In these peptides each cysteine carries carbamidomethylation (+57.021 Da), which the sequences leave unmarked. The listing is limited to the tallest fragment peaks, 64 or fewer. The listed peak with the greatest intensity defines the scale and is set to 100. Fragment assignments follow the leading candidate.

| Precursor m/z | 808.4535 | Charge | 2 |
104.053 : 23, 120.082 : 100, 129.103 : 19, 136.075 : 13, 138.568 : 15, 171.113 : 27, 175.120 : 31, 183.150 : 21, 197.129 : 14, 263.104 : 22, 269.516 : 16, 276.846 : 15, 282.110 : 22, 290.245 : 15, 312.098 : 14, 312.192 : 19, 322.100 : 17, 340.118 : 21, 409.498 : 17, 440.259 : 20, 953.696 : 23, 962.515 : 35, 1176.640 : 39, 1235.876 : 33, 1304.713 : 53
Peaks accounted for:
ion	m/z
y1	175.12
y8	962.52
y10	1176.64
y11	1304.71
b3	312.19
b4	440.26
a2	171.11
M immonium	104.05
Ranked matches:
- TPIQTIIGMMELLR (0.90)
Bonds covered: 4 of 13
Order not shown by the fragments: T1-I3, T5-I6, I7-L13

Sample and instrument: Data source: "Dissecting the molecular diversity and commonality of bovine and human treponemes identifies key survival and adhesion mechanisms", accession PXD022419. Recorded for this sample: material: cell pellet. The enzyme used for digestion was trypsin. The experiment used Q Exactive as its mass spectrometer.